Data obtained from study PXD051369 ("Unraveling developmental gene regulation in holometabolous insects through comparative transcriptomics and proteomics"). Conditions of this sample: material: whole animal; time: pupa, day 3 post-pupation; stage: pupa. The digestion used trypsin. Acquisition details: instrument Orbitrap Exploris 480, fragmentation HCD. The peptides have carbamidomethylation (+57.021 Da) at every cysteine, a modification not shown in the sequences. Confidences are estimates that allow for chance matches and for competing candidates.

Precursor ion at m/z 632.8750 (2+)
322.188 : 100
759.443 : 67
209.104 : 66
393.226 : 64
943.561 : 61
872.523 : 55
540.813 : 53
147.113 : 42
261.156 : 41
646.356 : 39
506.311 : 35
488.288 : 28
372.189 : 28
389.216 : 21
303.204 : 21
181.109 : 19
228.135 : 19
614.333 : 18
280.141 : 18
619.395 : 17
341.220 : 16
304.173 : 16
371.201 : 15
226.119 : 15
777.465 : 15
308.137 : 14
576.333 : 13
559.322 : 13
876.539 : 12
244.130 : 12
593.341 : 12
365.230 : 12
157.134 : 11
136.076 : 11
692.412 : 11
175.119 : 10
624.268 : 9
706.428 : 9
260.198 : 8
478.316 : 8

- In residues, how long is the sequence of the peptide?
  A total of 12 residues.

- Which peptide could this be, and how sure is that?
  IAHAILSAVQNK
Confidence: 99%

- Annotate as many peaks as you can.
  147.11: y1
157.13: a2
181.11: int AH-CO
209.10: int AH
228.14: int VQ
244.13: y2-NH3
261.16: y2
280.14: int AHA
322.19: b3
365.23: a4
372.19: y3-NH3
389.22: y3
393.23: b4
478.32: a5
488.29: y4
506.31: b5
540.81: y10^2
559.32: y5
576.33: y11^2
619.40: b6
646.36: y6
706.43: b7
759.44: y7
777.47: b8
872.52: y8
876.54: b9
943.56: y9

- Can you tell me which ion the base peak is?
  You are looking at b3 at m/z 322.188, which corresponds to the first 3 residues (IAH), charge 1+.